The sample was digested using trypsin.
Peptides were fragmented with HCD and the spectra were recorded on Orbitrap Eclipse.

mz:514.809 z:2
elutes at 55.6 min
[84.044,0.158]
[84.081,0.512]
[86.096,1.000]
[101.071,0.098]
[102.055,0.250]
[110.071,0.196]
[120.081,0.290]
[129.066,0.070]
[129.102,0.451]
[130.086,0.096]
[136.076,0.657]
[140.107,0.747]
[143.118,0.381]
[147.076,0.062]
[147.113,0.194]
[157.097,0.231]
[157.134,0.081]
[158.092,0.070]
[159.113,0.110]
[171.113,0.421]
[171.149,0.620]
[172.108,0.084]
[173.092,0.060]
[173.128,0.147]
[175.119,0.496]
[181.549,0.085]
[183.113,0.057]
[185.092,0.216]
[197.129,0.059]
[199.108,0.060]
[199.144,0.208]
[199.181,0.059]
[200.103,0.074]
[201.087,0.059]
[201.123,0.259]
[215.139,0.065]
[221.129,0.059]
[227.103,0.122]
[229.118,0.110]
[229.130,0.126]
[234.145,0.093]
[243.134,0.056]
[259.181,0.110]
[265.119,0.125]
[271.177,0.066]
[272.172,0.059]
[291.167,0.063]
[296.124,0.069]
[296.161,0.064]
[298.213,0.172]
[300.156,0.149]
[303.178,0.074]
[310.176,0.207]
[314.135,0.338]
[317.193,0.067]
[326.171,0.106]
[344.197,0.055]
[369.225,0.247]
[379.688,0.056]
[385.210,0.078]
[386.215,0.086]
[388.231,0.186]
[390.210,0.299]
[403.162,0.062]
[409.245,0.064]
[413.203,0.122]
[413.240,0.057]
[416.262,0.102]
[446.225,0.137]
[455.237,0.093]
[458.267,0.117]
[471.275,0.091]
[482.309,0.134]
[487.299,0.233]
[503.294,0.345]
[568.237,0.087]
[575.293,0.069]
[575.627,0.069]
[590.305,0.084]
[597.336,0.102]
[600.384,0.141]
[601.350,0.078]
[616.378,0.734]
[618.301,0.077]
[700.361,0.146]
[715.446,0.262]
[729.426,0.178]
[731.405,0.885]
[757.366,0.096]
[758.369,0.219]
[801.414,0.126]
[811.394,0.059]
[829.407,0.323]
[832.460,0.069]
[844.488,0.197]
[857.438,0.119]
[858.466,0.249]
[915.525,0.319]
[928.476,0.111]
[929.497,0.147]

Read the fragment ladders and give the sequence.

From precursor m/z 514.809 and charge 2+, the neutral mass comes to 1027.603 Da.

y ions read from the C-terminal end; the starting point is water plus a proton (19.018):
y1 175.119: +156.101 = R
y2 303.178: +128.059 = Q
y3 416.262: +113.084 = L/I
y5 616.378: +200.116 = a mass that would fit L/I + S, or T + V
y6 731.405: +115.027 = D
y(n) 915.525: +184.120 = a mass that would fit A + L/I
Going from the last y ion to the whole peptide (MH+): 113.09 = L/I

b series read N-terminus first; origin at a proton (1.007):
b(n) 298.213: +297.206 = an open gap
b(n) 413.240: +115.027 = D

These steps get as far as L[gap 184.120]D[gap 200.116]LQR, leaving the gaps open. Read L as L or I.

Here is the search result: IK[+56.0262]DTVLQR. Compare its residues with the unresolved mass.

184.120 Da is K[+56.0262], whose residues add up to 184.121.
200.116 Da is TV, whose residues add up to 200.116.
Peptide mass: 1027.603 Da (calculated).

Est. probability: 90%
Labelled peaks: 175.119 = y1, 303.178 = y2, 416.262 = y3, 616.378 = y5, 731.405 = y6, 915.525 = y7, 458.267 = y7 2+, 298.213 = b2, 413.240 = b3, 158.092 = y1-NH3, 84.044 = imm Q-NH3, 86.096 = imm L/I, 101.071 = imm Q